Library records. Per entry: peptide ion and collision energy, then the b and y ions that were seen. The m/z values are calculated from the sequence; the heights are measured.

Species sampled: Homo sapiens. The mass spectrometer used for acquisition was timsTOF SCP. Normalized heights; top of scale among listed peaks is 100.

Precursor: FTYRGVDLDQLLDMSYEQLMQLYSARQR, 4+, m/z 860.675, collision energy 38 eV
534.261 | 71.2 b9++
568.288 | 53.8 b4+
598.291 | 52.5 b10++
654.833 | 100.0 b11++
839.405 | 46.9 b7+
843.425 | 58.1 y13++
952.461 | 52.5 y15++
952.489 | 31.9 b8+
1009.975 | 70.6 y16++
1066.517 | 38.1 y17++
1067.516 | 66.3 b9+
1123.059 | 51.9 y18++

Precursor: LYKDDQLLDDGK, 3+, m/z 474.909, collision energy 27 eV
204.134 | 59.5 y2+
434.188 | 50.8 y4+
547.272 | 62.5 y5+
635.304 | 39.5 b5+
655.317 | 30.2 y11++
660.356 | 42.6 y6+
763.362 | 100.0 b6+
1018.469 | 43.6 y9+

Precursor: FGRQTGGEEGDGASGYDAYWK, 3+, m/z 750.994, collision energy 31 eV
333.192 | 50.2 y2+
361.198 | 27.4 b3+
417.199 | 56.5 b8++
423.195 | 45.1 y6++
481.720 | 77.6 b9++
489.257 | 31.2 b4+
495.222 | 55.7 y8++
496.255 | 31.6 y3+
510.231 | 41.4 b10++
559.251 | 42.2 y10++
567.293 | 34.2 y4+
567.744 | 43.0 b11++
590.305 | 34.6 b5+
596.255 | 99.2 b12++
616.765 | 49.0 y11++
631.773 | 100.0 b13++
645.275 | 32.9 y12++
647.326 | 37.5 b6+
675.289 | 43.5 b14++
682.320 | 35.0 y5+
703.800 | 25.7 b15++
704.347 | 39.7 b7+
709.797 | 46.4 y13++
833.390 | 22.4 b8+
845.383 | 47.3 y6+
878.364 | 35.4 b18++
902.404 | 38.0 y7+
945.892 | 57.8 y18++
962.433 | 29.1 b9+
989.436 | 32.1 y8+
1019.454 | 27.4 b10+
1052.935 | 27.0 b20++
1060.473 | 34.6 y9+
1117.495 | 40.5 y10+
1134.481 | 31.6 b11+
1191.503 | 22.4 b12+
1232.522 | 19.0 y11+
1262.540 | 11.4 b13+

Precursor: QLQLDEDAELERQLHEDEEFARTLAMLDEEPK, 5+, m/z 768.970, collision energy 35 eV
242.150 | 66.8 b2+
244.166 | 47.8 y2+
370.208 | 30.3 b3+
373.208 | 34.8 y3+
502.251 | 59.6 y4+
617.278 | 38.2 y5+
730.362 | 38.8 y6+
842.389 | 26.4 b7+
861.402 | 38.2 y7+
889.935 | 46.6 y15++
1011.970 | 100.0 y17++
1042.469 | 45.5 b9+
1080.499 | 48.9 y18++

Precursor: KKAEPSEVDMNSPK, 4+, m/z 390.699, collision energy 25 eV
244.166 | 51.0 y2+
331.198 | 23.1 y3+
445.241 | 100.0 y4+
554.330 | 75.0 b5+
641.362 | 76.9 b6+
691.308 | 56.7 y6+
770.404 | 92.3 b7+

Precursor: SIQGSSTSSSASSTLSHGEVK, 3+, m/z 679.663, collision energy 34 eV
329.182 | 55.5 b3+
386.203 | 54.8 b4+
435.738 | 42.6 y8++
479.254 | 73.5 y9++
558.288 | 100.0 y11++
569.304 | 52.9 y5+
601.804 | 96.8 y12++
645.320 | 81.9 y13++
656.336 | 29.7 y6+
688.836 | 67.7 y14++
739.360 | 92.9 y15++
769.420 | 34.2 y7+
782.876 | 47.8 y16++
826.392 | 47.1 y17++
854.903 | 87.1 y18++
870.468 | 32.9 y8+
918.932 | 82.6 y19++
957.500 | 36.1 y9+
993.448 | 37.4 b11+
1044.532 | 51.0 y10+
1202.601 | 46.5 y12+

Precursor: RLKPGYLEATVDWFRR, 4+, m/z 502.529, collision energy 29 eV
270.192 | 19.1 b2+
276.684 | 17.3 b5++
332.688 | 28.8 y4++
358.216 | 28.1 b6++
390.201 | 21.1 y5++
398.287 | 43.4 b3+
414.758 | 19.1 b7++
439.735 | 24.3 y6++
478.288 | 25.6 y3+
479.279 | 24.5 b8++
490.259 | 56.2 y7++
514.798 | 24.0 b9++
525.778 | 81.1 y8++
552.362 | 15.5 b5+
565.322 | 24.9 b10++
590.299 | 100.0 y9++
646.841 | 57.8 y10++
664.368 | 28.3 y4+
672.370 | 21.8 b12++
715.425 | 42.7 b6+
728.373 | 24.9 y11++
756.883 | 66.7 y12++
779.395 | 18.2 y5+
805.410 | 12.4 y13++
828.509 | 19.6 b7+
878.463 | 18.9 y6+
957.552 | 15.5 b8+
979.511 | 5.8 y7+
1050.548 | 6.7 y8+

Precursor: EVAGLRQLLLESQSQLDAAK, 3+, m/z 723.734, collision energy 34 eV
229.118 | 42.1 b2+
377.714 | 27.2 b7++
404.214 | 26.7 y4+
490.798 | 69.8 b9++
517.298 | 36.1 y5+
538.765 | 13.4 y10++
547.340 | 100.0 b10++
595.307 | 82.7 y11++
611.861 | 44.6 b11++
645.357 | 45.6 y6+
651.849 | 39.1 y12++
732.389 | 60.4 y7+
754.421 | 17.3 b7+
762.923 | 58.9 b14++
860.447 | 32.2 y8+
867.505 | 54.9 b8+
907.013 | 56.4 y16++
935.523 | 44.1 y17++
947.479 | 23.8 y9+
971.042 | 50.5 y18++
976.526 | 45.6 b18++
980.589 | 46.0 b9+
1076.522 | 34.6 y10+
1093.673 | 10.4 b10+
1222.715 | 27.2 b11+

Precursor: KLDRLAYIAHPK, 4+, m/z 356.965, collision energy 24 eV
244.166 | 46.4 y2+
257.161 | 70.8 b4++
349.221 | 100.0 b6++
357.213 | 33.0 b3+
381.224 | 50.2 y3+
430.753 | 62.2 b7++
452.262 | 55.5 y4+
513.314 | 40.7 b4+
534.819 | 58.8 y9++
565.346 | 42.6 y5+
592.333 | 36.8 y10++
626.398 | 55.5 b5+
697.436 | 45.0 b6+
728.409 | 28.7 y6+
799.446 | 18.7 y7+
860.499 | 52.1 b7+
973.583 | 43.5 b8+

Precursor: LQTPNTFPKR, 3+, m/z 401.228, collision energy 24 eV
381.716 | 49.1 y6++
400.267 | 45.0 y3+
430.243 | 100.0 y7++
480.767 | 66.8 y8++
547.335 | 70.5 y4+
554.293 | 24.5 b5+
648.383 | 33.6 y5+
762.426 | 45.9 y6+
859.478 | 46.4 y7+

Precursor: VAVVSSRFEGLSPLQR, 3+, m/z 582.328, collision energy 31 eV
270.181 | 29.0 b3+
300.677 | 24.5 y5++
369.250 | 31.6 b4+
416.262 | 28.6 y3+
513.314 | 55.8 y4+
600.346 | 20.1 y5+
601.836 | 34.9 y10++
645.352 | 27.1 y11++
688.868 | 100.0 y12++
738.402 | 83.6 y13++
770.452 | 15.2 y7+
787.936 | 62.5 y14++
823.455 | 24.9 y15++
899.495 | 32.0 y8+
1032.547 | 26.0 b10+
1046.563 | 30.5 y9+

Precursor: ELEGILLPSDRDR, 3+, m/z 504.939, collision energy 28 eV
243.134 | 37.5 b2+
372.177 | 12.0 b3+
373.183 | 47.2 y6++
429.198 | 25.9 b4+
429.725 | 44.5 y7++
486.267 | 58.5 y8++
542.809 | 37.9 y9++
561.274 | 30.9 y4+
571.320 | 100.0 y10++
635.841 | 39.5 y11++
648.306 | 38.5 y5+
655.366 | 19.3 b6+
745.359 | 22.9 y6+

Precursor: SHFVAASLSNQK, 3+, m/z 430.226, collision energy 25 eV
225.098 | 37.6 b2+
372.167 | 35.6 b3+
389.214 | 34.2 y3+
471.235 | 44.1 b4+
476.246 | 56.4 y4+
542.272 | 73.3 b5+
589.330 | 92.6 y5+
613.309 | 100.0 b6+
676.362 | 47.0 y6+
700.341 | 38.6 b7+
747.400 | 44.1 y7+
818.437 | 5.9 y8+

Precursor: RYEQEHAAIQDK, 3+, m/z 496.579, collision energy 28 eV
262.140 | 36.4 y2+
390.198 | 32.0 y3+
391.711 | 65.8 y7++
422.191 | 100.0 b6++
449.214 | 44.2 b3+
457.709 | 57.6 b7++
493.228 | 91.8 b8++
503.282 | 38.5 y4+
549.770 | 87.0 b9++
574.320 | 59.7 y5+
577.273 | 42.0 b4+
613.799 | 39.8 b10++
645.357 | 78.8 y6+
666.315 | 16.5 y11++
671.313 | 53.7 b11++
706.315 | 51.5 b5+
782.416 | 46.8 y7+
843.374 | 22.5 b6+
914.411 | 25.1 b7+
1168.559 | 26.0 y10+